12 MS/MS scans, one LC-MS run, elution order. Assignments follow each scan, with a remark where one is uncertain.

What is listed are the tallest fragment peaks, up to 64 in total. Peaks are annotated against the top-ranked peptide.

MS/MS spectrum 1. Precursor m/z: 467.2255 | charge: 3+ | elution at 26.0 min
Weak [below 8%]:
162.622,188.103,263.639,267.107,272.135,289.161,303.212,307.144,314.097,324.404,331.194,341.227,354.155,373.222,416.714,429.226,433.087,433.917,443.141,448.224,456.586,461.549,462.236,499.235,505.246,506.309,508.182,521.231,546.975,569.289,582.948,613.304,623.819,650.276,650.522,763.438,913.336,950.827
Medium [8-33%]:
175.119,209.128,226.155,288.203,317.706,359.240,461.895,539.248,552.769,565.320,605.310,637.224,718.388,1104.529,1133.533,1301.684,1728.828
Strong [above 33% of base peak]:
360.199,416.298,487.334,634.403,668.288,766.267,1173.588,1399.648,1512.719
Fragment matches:
y(4): 487.334
b(6): 766.267
y(10)-H3PO4: 1173.588
y(5): 634.403
y(3): 416.298
b(6)-H3PO4: 668.288
b(2): 226.155
y(5)^2: 317.706
b(5): 637.224
b(5)-H3PO4: 539.248
b(2)-NH3: 209.128
y(6): 763.438
y(2): 303.212
parent-NH3^3: 461.549
b(7): 913.336
b(4): 508.182
internal ALR: 341.227
y(6)-H2O^2: 373.222
Best candidate: KPS(ph)DEEFALRK 99%
Calculated monoisotopic mass: 1398.6544 Da; Explained intensity: 48%; Neutral mass: 1398.655 Da; Stretches of unproven order: K1-P2, S3-D4, R10-K11

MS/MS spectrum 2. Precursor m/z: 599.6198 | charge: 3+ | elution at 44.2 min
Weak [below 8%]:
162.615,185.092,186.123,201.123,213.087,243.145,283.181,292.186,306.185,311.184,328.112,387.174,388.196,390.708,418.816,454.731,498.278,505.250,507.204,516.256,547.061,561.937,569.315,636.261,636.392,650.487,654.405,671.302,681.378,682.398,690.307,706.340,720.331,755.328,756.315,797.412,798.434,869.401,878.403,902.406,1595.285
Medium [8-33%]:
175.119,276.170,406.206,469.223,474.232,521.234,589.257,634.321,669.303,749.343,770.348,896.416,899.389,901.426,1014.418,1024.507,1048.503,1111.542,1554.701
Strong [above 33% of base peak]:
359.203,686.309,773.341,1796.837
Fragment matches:
y(6): 686.309
y(3): 359.203
y(7): 773.341
parent: 1796.837
y(13): 1554.701
b(7): 749.343
b(8): 896.416
y(9): 1048.503
y(4): 474.232
y(5): 589.257
b(10): 1111.542
y(1): 175.119
b(4): 406.206
b(6): 634.321
internal FK: 276.170
b(9): 1024.507
b(5): 521.234
y(7)^2: 387.174
y(7)-H2O: 755.328
b(4)-H2O: 388.196
internal PDD: 328.112
b(8)-H2O: 878.403
b(3): 243.145
internal YDLD: 507.204
y(7)-NH3: 756.315
internal SP: 185.092
internal PD: 213.087
internal GK: 186.123
Best candidate: GGKYDLDFKSPDDPSR 99%
Calculated monoisotopic mass: 1795.8377 Da; Explained intensity: 72%; Neutral mass: 1795.838 Da; Stretches of unproven order: G1-K3, P14-S15

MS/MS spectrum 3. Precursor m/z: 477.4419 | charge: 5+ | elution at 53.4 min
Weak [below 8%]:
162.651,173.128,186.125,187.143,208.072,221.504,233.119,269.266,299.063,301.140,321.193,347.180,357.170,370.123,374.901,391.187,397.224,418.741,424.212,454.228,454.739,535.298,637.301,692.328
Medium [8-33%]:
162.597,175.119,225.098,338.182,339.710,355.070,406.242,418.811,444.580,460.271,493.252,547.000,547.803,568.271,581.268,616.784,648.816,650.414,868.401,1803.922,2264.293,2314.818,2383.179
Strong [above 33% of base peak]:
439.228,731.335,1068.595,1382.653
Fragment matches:
y(3): 439.228
y(5): 731.335
b(2): 225.098
parent: 2383.179
b(3): 338.182
y(4): 568.271
b(5): 581.268
y(1): 175.119
y(6): 868.401
y(5)-H2O^2: 357.170
Best candidate: SHLQDLKEVTHNIHYETYR 99%
Calculated monoisotopic mass: 2382.1717 Da; Explained intensity: 32%; Neutral mass: 2382.173 Da; Stretches of unproven order: S1-H2, Q4-D5, L6-I13, T17-Y18

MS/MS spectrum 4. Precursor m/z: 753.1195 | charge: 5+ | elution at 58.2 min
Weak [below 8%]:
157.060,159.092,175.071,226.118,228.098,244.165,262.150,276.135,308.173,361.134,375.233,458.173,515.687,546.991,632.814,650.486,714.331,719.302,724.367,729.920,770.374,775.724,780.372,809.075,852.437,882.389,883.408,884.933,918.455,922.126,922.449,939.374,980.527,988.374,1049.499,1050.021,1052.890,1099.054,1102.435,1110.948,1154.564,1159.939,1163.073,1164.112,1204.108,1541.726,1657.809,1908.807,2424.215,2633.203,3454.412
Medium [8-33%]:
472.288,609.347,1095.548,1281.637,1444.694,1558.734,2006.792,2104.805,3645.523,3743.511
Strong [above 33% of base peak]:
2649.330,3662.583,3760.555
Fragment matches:
y(12): 1558.734
y(4): 472.288
y(11): 1444.694
y(10): 1281.637
b(18)-H3PO4: 2006.792
y(9): 1095.548
y(5): 609.347
b(18): 2104.805
y(12)-NH3: 1541.726
y(8): 980.527
y(28): 3454.412
b(9)^2: 515.687
internal DSSA: 361.134
y(6): 724.367
b(17)-H3PO4^2: 939.374
b(18)^2: 1052.890
y(7): 852.437
imm(W): 159.092
y(13): 1657.809
y(11)-NH3^2: 714.331
y(14)-H2O^2: 884.933
y(10)-NH3^2: 632.814
y(3): 375.233
b(19)^2: 1102.435
y(2): 262.150
y(21)^3: 882.389
b(3): 308.173
b(8)^2: 458.173
b(17)^2: 988.374
Best candidate: IGHHS(ph)TSDDSSAYRS(ph)VDEVNYWDKQDHPISR 20% or IGHHS(ph)TSDDSS(ph)AYRSVDEVNYWDKQDHPISR 10% or IGHHS(ph)TSDDS(ph)SAYRSVDEVNYWDKQDHPISR 10% or IGHHSTS(ph)DDSSAYRS(ph)VDEVNYWDKQDHPISR 10%
Neutral mass: 3760.561 Da

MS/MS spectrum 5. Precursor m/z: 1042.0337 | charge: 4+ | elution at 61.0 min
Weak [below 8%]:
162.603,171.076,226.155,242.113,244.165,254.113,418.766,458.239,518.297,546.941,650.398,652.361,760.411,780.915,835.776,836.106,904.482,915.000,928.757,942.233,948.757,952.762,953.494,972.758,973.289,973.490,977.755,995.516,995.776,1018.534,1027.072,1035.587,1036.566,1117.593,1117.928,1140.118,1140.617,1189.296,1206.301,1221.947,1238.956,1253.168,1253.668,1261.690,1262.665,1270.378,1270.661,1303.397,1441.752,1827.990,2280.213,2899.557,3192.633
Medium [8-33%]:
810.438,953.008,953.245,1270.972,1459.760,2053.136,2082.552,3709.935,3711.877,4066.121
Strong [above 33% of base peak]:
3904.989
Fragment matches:
b(38)-NH3: 3904.989
y(35): 3711.877
y(14): 1459.760
y(8): 810.438
y(20): 2053.136
y(12): 1261.690
y(2)-H2O: 226.155
y(28): 2899.557
y(2): 244.165
y(18): 1827.990
y(32)^3 iso1: 1117.928
y(22)^3: 760.411
y(24)^3 iso1: 836.106
b(3)-H2O: 242.113
y(15)^2: 780.915
y(10): 1035.587
y(14)-H2O: 1441.752
y(22)^2: 1140.118
y(20)^2: 1027.072
b(2)-H2O: 171.076
y(24)^2: 1253.168
y(32)^3: 1117.593
y(24)^3: 835.776
y(10)^2: 518.297
Best candidate: STAPPPPS(ph)PEPKPPVTPEPEPKPAVTPTPEPKPAATPEPK 50% or S(ph)TAPPPPSPEPKPPVTPEPEPKPAVTPTPEPKPAATPEPK 20% or ST(ph)APPPPSPEPKPPVTPEPEPKPAVTPTPEPKPAATPEPK 10% or STAPPPPSPEPKPPVT(ph)PEPEPKPAVTPTPEPKPAATPEPK 10%
Neutral mass: 4164.106 Da

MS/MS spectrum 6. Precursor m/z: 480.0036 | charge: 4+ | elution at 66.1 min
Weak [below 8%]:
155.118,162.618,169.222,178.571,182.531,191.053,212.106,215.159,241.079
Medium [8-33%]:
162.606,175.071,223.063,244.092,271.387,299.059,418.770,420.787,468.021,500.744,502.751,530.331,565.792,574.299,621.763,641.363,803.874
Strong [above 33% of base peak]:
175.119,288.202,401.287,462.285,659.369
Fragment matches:
y(5): 659.369
y(3): 401.287
y(2): 288.202
y(1): 175.119
y(4): 530.331
y(5)-H2O: 641.363
b(10)^2: 565.792
internal DQ: 244.092
b(2): 175.071
Best candidate: SSDKEKVDQLQEELLR 90%
Calculated monoisotopic mass: 1915.9851 Da; Explained intensity: 52%; Neutral mass: 1915.985 Da; Stretches of unproven order: D3-L10

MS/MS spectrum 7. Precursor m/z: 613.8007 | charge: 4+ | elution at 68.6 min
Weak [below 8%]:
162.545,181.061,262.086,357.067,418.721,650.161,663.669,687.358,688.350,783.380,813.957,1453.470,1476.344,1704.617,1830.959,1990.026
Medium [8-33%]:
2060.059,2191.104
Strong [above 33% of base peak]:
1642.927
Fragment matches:
y(14): 1642.927
y(19): 2191.104
y(18): 2060.059
b(2): 262.086
y(18)^3: 687.358
Best candidate: NM(ox)MAAC(cam)DPRHGRYLTVAAVFR 55%
Neutral mass: 2451.174 Da

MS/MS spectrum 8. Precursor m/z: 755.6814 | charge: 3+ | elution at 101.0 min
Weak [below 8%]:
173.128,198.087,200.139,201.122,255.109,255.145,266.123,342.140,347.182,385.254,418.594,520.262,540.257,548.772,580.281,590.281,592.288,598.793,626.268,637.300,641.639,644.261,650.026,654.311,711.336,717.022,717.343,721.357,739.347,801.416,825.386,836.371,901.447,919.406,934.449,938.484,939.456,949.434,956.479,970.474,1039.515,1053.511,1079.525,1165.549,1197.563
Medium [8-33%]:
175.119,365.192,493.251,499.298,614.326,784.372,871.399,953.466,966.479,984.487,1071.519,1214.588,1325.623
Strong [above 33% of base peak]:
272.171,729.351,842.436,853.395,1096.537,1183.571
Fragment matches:
y(6): 729.351
y(2): 272.171
b(8)-H2O: 853.395
y(7): 842.436
y(11)-H3PO4: 1183.571
y(10)-H3PO4: 1096.537
y(5): 614.326
b(8): 871.399
b(7): 784.372
y(4): 499.298
b(9)-H2O: 966.479
b(13)-H3PO4: 1325.623
y(8)-NH3: 953.466
b(9): 984.487
b(4): 493.251
b(10): 1071.519
y(1): 175.119
b(3): 365.192
y(10)-H3PO4^2: 548.772
b(10)-H2O: 1053.511
b(3)-H2O: 347.182
b(6): 637.300
y(9)-H3PO4^2: 520.262
y(6)-H2O: 711.336
a(2): 200.139
y(3): 385.254
y(2)-NH3: 255.145
b(5): 580.281
b(12)-H3PO4: 1197.563
y(9)-H3PO4: 1039.515
internal HQ: 266.123
internal SL-CO: 173.128
y(11)-H3PO4^2: 592.288
internal SL: 201.122
Best candidate: NLHQSGFSLSGS(ph)QIDDNIPR 99%
Calculated monoisotopic mass: 2264.0223 Da; Explained intensity: 84%; Neutral mass: 2264.022 Da; Stretches of unproven order: N1-H3, G11-Q13

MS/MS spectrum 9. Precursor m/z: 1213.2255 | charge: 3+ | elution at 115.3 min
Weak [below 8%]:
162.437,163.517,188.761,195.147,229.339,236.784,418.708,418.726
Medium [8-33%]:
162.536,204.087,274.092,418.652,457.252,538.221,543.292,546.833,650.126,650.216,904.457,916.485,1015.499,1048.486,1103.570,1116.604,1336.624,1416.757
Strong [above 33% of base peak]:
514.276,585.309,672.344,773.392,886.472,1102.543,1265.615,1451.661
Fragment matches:
y(11): 1102.543
y(5): 514.276
y(7): 672.344
y(8): 773.392
y(14): 1451.661
y(9): 886.472
y(12): 1265.615
y(6): 585.309
y(13): 1336.624
b(10): 1116.604
y(10): 1015.499
b(13): 1416.757
y(4): 457.252
b(8): 916.485
b(5): 543.292
Best candidate: STPTRPYISITAQSSTES(ph)AQDAYSELTSAGPANR 30% or STPTRPYISITAQSS(ph)TESAQDAYSELTSAGPANR 25% or STPTRPYISITAQS(ph)STESAQDAYSELTSAGPANR 15% or STPTRPYISITAQSST(ph)ESAQDAYSELTSAGPANR 15%
Neutral mass: 3636.655 Da

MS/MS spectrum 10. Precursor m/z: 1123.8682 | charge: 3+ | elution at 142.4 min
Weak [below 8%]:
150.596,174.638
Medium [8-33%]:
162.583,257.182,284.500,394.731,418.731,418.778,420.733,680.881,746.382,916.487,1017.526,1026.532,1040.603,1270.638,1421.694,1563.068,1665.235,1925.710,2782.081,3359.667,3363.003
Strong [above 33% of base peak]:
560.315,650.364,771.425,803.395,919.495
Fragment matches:
y(8): 803.395
y(5): 560.315
b(7): 771.425
y(10): 1017.526
y(9): 916.487
y(14): 1421.694
b(10): 1040.603
y(7): 746.382
Best candidate: HGHLNIVGLVGSIDNDFC(cam)GTDMTIGADSALNR 90%
Calculated monoisotopic mass: 3368.5878 Da; Explained intensity: 43%; Neutral mass: 3368.583 Da; Stretches of unproven order: H1-V7, G8-V10, G11-C18, G19-M22, A26-D27, S28-R32

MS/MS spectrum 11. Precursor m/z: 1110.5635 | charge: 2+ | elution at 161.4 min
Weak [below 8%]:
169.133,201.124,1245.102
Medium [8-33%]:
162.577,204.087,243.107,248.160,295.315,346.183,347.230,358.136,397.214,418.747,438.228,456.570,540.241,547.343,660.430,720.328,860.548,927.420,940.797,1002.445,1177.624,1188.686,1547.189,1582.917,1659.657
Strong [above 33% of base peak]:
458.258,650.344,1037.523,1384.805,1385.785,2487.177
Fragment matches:
y(13): 1384.805
y(6): 660.430
y(15): 1582.917
y(5): 547.343
b(3): 358.136
y(8): 860.548
y(11): 1188.686
b(5)-H3PO4: 540.241
b(2): 243.107
y(3): 347.230
y(2): 248.160
Best candidate: NQDLS(ph)PTPVEQASILSLVTK 99%
Calculated monoisotopic mass: 2219.1086 Da; Explained intensity: 38%; Neutral mass: 2219.112 Da; Stretches of unproven order: N1-Q2, L4-S5, P6-T7, P8-V9, E10-A12, S13-I14, S16-L17, T19-K20

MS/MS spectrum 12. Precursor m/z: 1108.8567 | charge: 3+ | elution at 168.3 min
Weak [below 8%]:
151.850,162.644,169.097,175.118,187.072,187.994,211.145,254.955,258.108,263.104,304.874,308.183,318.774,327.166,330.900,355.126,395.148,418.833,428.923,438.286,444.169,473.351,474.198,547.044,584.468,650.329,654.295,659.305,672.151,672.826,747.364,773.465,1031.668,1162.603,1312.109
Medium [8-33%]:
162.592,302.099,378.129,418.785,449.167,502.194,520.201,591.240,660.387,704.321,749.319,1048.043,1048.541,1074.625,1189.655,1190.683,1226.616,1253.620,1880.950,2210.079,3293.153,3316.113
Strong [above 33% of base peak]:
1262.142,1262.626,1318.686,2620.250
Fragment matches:
y(9): 1074.625
y(5): 660.387
y(19)-H3PO4: 2210.079
b(6): 591.240
y(10): 1189.655
internal AFDD: 449.167
b(5)-H2O: 502.194
y(18)-H3PO4^2: 1048.043
internal DDA: 302.099
y(21)-H3PO4^2: 1226.616
internal FDD: 378.129
b(5): 520.201
b(7): 704.321
y(6): 773.465
internal DA: 187.072
y(1): 175.118
Best candidate: AAFDDAIAELDTLSEDS(ph)YKDSTLIMQLLR 60% or AAFDDAIAELDTLS(ph)EDSYKDSTLIMQLLR 25% or AAFDDAIAELDT(ph)LSEDSYKDSTLIMQLLR 5%
Neutral mass: 3323.548 Da

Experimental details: organism=Carassius carassius. Sample details: material: brain; extract: phosphopeptides (TiO2 enrichment). Protease for the digest: trypsin. Mass spectrometer: Q Exactive.